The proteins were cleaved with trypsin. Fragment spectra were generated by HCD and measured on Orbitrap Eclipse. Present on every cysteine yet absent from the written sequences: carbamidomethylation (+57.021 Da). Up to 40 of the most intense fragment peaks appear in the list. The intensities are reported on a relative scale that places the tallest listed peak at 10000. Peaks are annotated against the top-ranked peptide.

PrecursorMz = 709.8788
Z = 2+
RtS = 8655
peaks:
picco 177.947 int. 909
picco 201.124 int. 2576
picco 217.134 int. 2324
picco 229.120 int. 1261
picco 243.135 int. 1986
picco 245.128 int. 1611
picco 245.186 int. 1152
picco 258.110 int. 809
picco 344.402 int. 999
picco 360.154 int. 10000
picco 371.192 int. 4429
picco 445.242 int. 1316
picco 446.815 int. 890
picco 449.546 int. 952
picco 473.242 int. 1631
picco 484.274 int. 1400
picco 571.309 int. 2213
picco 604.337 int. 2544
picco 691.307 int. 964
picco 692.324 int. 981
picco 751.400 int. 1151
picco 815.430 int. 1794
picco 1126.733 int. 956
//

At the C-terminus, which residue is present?
L/I, leucine or isoleucine.

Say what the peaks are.
| m/z | ion |
|---|---|
| 245.186 | y2 |
| 604.337 | y5 |
| 751.400 | y6 |
| 243.135 | b2 |
| 371.192 | b3 |
| 484.274 | b4 |
| 571.309 | b5 |
| 815.430 | b7 |
| 360.154 | PFD internal |
| 445.242 | LSPF internal |
| 473.242 | PFDL internal |

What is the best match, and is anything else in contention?
IEQLSPFPFDLL
How sure: 0.98

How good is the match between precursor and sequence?
Since the calculated m/z is 709.8819, the error works out to -4.4 ppm.

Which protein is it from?
2-oxoglutarate dehydrogenase complex component E1 (H671_1g1694, A0A061IPE2), residues 959 to 970 (shared; other genes: 4).

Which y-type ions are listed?
y2, y5 and y6.